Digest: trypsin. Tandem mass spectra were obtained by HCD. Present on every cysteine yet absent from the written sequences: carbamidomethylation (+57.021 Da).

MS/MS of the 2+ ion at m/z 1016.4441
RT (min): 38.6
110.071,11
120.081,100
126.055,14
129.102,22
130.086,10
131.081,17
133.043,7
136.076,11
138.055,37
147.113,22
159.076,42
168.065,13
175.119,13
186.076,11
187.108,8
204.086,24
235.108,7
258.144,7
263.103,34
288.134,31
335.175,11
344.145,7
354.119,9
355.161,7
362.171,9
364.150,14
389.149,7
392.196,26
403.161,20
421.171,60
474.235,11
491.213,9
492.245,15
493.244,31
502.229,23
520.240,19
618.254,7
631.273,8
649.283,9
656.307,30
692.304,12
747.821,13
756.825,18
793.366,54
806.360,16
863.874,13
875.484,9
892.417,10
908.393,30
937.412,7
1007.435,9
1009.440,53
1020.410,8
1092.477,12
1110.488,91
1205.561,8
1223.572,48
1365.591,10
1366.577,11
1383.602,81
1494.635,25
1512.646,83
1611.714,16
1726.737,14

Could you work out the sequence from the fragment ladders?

Converting the precursor at m/z 1016.4441 (2+) to neutral mass gives 2030.874 Da.

y series, read from the C-terminus, beginning at water plus a proton (19.018):
y1 147.113: +128.095 = K
y3 335.175: +188.062 = a gap consistent with G + M, or S + T
y4 392.196: +57.021 = G
y5 493.244: +101.048 = T
y6 656.307: +163.063 = Y
y7 793.366: +137.059 = H
y8 908.393: +115.027 = D
y9 1009.440: +101.047 = T
y10 1110.488: +101.048 = T
y11 1223.572: +113.084 = L/I
y12 1383.602: +160.030 = C(+57.02)
y13 1512.646: +129.044 = E
y14 1611.714: +99.068 = V
y15 1726.737: +115.023 = D
MH+ exceeds the last y ion by 305.14, corresponding to an open gap

b ladder (N-terminus first), start = proton (1.007):
b2 159.076: +158.069 = a gap consistent with A + S, or G + T
b4 421.171: +262.095 = a gap consistent with D + F, or M + M
b5 520.240: +99.069 = V
b6 649.283: +129.043 = E

Joining the ladders at b 159.076 and y 1726.737: 147.08 = F

Partial sequence: <gap 158.069>FDVECLTTDHYTG<gap 188.062>K. I and L are not distinguished.

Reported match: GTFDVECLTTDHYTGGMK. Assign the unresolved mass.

158.069 Da is GT, whose residues add up to 158.069.
188.062 Da is GM, whose residues add up to 188.062.
Total: 2030.871 Da calculated, 2030.874 Da from the precursor.

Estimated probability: 99%
What each peak is:
110.071 imm(H)
120.081 imm(F)
129.102 y1-18
130.086 y1-17
131.081 a2
133.043 imm(C(cam))
136.076 imm(Y)
147.113 y1
159.076 b2
235.108 int FD-28
263.103 int FD
288.134 b3-18
335.175 y3
344.145 int DVE
362.171 int FDV
364.150 int TFD
389.149 int VEC
392.196 y4
403.161 b4-18
421.171 b4
491.213 int FDVE
492.245 a5
493.244 y5
502.229 b5-18
520.240 b5
631.273 b6-18
649.283 b6
656.307 y6
692.304 y12^2
747.821 y13-18^2
756.825 y13^2
793.366 y7
806.360 y14^2
863.874 y15^2
908.393 y8
937.412 y16^2
1007.435 precursor-18^2
1009.440 y9
1092.477 y10-18
1110.488 y10
1205.561 y11-18
1223.572 y11
1365.591 y12-18
1366.577 y12-17
1383.602 y12
1494.635 y13-18
1512.646 y13
1611.714 y14
1726.737 y15